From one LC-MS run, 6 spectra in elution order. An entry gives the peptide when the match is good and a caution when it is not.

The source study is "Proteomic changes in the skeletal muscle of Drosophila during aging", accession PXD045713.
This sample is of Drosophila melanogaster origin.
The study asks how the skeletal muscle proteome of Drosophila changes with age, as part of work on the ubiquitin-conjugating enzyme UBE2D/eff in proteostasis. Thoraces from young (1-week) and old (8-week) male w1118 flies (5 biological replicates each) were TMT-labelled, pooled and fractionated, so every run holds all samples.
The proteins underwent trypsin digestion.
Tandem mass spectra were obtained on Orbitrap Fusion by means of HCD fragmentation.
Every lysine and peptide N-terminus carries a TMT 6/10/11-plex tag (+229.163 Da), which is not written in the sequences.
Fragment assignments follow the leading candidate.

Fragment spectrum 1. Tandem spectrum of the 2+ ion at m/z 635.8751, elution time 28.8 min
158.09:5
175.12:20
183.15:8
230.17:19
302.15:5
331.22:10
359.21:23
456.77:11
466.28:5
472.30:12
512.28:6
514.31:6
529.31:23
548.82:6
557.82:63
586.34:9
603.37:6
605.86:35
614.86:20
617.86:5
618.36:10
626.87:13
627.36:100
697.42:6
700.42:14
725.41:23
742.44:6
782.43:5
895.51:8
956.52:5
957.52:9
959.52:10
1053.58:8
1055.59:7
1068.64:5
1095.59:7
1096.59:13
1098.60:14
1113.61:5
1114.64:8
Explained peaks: 175.12 (y1+ +R); 529.31 (y5+); 456.77 (y8++ +LNR); 359.21 (b1+ +E); 472.30 (b2+ +L); 586.34 (b3+ +N); 742.44 (b4+ +R); 548.82 (b8++); 158.09 (y1-NH3+); 302.15 (y3-NH3+); 512.28 (y5-NH3+); 782.43 (y7-NH3+); 895.51 (y8-NH3+); 725.41 (b4-NH3+); 331.22 (a1+); 626.87 (prec-H2O++); 627.36 (prec-NH3++); 230.17 (tag ion)
Suggested sequence: ELNRPIGSR (confidence 99%)

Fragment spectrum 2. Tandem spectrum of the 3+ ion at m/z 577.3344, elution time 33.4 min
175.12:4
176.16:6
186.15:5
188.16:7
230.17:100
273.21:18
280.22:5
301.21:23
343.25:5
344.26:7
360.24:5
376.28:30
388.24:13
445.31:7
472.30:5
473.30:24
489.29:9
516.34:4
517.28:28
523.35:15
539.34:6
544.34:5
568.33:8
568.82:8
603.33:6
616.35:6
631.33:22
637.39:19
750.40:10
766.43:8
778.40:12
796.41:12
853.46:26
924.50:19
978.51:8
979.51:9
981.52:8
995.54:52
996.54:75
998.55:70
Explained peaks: 175.12 (y1+ +R); 230.17 (tag ion)
Suggested sequence: KPTVDEVEQAR (confidence 60%) / ASAELRRTQAELR (confidence 5%)

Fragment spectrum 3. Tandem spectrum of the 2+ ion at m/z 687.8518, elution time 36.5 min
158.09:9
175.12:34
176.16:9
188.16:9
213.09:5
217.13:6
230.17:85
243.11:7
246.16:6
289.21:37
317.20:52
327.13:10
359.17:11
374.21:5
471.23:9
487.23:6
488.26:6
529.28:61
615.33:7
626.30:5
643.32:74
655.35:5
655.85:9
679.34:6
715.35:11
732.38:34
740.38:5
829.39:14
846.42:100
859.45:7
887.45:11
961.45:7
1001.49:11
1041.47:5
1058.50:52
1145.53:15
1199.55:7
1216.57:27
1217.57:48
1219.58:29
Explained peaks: 175.12 (y1+ +R); 246.16 (y2+ +A); 374.21 (y3+ +Q); 488.26 (y4+ +N); 732.38 (y6+ +PF); 846.42 (y7+ +N); 961.45 (y8+ +D); 1058.50 (y9+ +P); 317.20 (b1+ +S); 529.28 (b3+ +PD); 643.32 (b4+ +N); 740.38 (b5+ +P); 887.45 (b6+ +F); 1001.49 (b7+ +N); 158.09 (y1-NH3+); 471.23 (y4-NH3+); 715.35 (y6-NH3+); 829.39 (y7-NH3+); 1041.47 (y9-NH3+); 626.30 (b4-NH3+); 289.21 (a1+); 615.33 (a4+); 859.45 (a6+); 679.34 (prec-NH3++); 213.09 (internal PD); 243.11 (internal NQ); 327.13 (internal PDN); 359.17 (internal NPF); 487.23 (internal PFNQ); 230.17 (tag ion)
Suggested sequence: SPDNPFNQAR (confidence 99%)

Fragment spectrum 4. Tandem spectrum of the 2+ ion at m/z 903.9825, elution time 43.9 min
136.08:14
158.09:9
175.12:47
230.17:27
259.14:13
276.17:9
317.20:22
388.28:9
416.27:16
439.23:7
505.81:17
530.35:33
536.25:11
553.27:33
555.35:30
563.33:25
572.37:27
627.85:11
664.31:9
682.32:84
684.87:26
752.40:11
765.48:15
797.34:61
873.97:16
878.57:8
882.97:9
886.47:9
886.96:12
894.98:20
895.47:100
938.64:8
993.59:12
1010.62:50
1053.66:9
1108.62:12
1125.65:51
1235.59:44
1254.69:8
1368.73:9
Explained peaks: 175.12 (y1+ +R); 276.17 (y2+ +T); 439.23 (y3+ +Y); 553.27 (y4+ +N); 682.32 (y5+ +E); 797.34 (y6+ +D); 1235.59 (y10+); 317.20 (b1+ +S); 416.27 (b2+ +V); 572.37 (b3+ +R); 1010.62 (b7+); 505.81 (b7++); 1125.65 (b8+ +D); 563.33 (b8++); 1254.69 (b9+ +E); 627.85 (b9++); 1368.73 (b10+ +N); 684.87 (b10++); 158.09 (y1-NH3+); 259.14 (y2-NH3+); 536.25 (y4-NH3+); 664.31 (y5-H2O+); 555.35 (b3-NH3+); 765.48 (b5-NH3+); 878.57 (b6-NH3+); 993.59 (b7-NH3+); 1108.62 (b8-NH3+); 388.28 (a2+); 894.98 (prec-H2O++); 895.47 (prec-NH3++); 136.08 (immonium Y); 230.17 (tag ion)
Suggested sequence: SVRPLLDDENYTR (confidence 99%)

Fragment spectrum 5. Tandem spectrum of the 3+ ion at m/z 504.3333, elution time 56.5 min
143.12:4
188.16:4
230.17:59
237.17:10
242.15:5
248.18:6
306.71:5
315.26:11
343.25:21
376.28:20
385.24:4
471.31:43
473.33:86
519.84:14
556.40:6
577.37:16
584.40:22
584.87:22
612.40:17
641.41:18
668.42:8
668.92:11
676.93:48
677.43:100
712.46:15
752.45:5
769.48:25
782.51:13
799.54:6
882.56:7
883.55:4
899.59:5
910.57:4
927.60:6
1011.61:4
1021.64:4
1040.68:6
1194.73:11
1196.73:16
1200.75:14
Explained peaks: 376.28 (y1+ +K); 473.33 (y2+ +P); 237.17 (y2++); 799.54 (y5+ +GLR); 927.60 (y6+ +Q); 1040.68 (y7+ +L); 584.87 (y8++ +Q); 343.25 (b1+ +L); 471.31 (b2+ +Q); 584.40 (b3+ +L); 712.46 (b4+ +Q); 769.48 (b5+ +G); 882.56 (b6+ +L); 519.84 (b7++ +R); 612.40 (y3-NH3+); 306.71 (y3-NH3++); 782.51 (y5-NH3+); 910.57 (y6-NH3+); 752.45 (b5-NH3+); 1021.64 (b7-NH3+); 315.26 (a1+); 556.40 (a3+); 242.15 (internal QL); 230.17 (tag ion)
Suggested sequence: LQLQGLRPK (confidence 99%)

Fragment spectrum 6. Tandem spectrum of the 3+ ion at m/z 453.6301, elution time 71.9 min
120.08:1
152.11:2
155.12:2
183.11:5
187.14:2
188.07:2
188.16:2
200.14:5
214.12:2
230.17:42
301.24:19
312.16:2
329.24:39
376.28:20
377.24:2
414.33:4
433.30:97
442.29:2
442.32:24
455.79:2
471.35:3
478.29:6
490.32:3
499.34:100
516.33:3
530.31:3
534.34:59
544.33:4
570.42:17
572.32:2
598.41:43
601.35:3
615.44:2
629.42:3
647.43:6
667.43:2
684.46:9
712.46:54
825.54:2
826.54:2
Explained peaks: 376.28 (y1+ +K); 433.30 (y2+ +G); 534.34 (y3+ +T); 647.43 (y4+ +L); 329.24 (b1+ +V); 442.32 (b2+ +I); 499.34 (b3+ +G); 598.41 (b4+ +V); 712.46 (b5+ +N); 825.54 (b6+ +L); 516.33 (y3-H2O+); 629.42 (y4-H2O+); 301.24 (a1+); 414.33 (a2+); 471.35 (a3+); 570.42 (a4+); 684.46 (a5+); 214.12 (internal VN); 230.17 (tag ion)
Suggested sequence: VIGVNLTGK (confidence 99%)